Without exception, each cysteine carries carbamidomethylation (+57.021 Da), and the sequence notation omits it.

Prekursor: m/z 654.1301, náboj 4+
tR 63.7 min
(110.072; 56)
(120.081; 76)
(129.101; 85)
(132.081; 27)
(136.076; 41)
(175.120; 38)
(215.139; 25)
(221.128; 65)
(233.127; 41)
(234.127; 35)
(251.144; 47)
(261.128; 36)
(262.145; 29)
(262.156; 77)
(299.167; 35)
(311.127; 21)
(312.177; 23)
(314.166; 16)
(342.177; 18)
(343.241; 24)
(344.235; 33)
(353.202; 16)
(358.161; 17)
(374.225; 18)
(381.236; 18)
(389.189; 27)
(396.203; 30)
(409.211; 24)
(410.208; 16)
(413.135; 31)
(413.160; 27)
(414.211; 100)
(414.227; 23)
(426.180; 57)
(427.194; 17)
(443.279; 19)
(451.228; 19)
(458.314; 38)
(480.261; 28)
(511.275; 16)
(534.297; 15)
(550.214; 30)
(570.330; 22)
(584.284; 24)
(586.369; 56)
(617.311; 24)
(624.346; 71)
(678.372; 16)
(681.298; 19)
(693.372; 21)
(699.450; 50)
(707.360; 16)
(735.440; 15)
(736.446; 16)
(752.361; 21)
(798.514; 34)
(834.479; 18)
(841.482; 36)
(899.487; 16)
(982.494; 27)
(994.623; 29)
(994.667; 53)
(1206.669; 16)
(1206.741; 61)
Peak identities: 110.072 imm(H), 136.076 imm(Y), 175.120 y1, 396.203 b3-H2O, 409.211 int PDPV, 414.211 b3, 458.314 y4, 511.275 b4, 586.369 y5, 624.346 b5, 699.450 y6, 798.514 y7, 834.479 b7, 899.487 b16-H2O++, 994.623 y9, 1206.741 y11
Best candidate: IHYPLPLPYQGKPDPVVLQGIIR - 99%
Formula: C125H197N31O30
Share of listed intensity explained: 32%
Species: Mus musculus
Observed mass: 2612.491 Da
Order not shown by the fragments: I1-Y3, P6-L7, P8-K12, P13-D14, P15-V16, G20-I22

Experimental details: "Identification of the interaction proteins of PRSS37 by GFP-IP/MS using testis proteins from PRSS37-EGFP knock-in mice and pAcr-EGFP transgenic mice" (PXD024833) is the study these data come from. Material from Mus musculus was analysed. Recorded for this sample: material: testis; genotype: PRSS37-EGFP knock-in heterozygous; extract: anti-GFP immunoprecipitation. The enzyme used for digestion was trypsin. The mass spectrometer used for acquisition was TripleTOF 5600.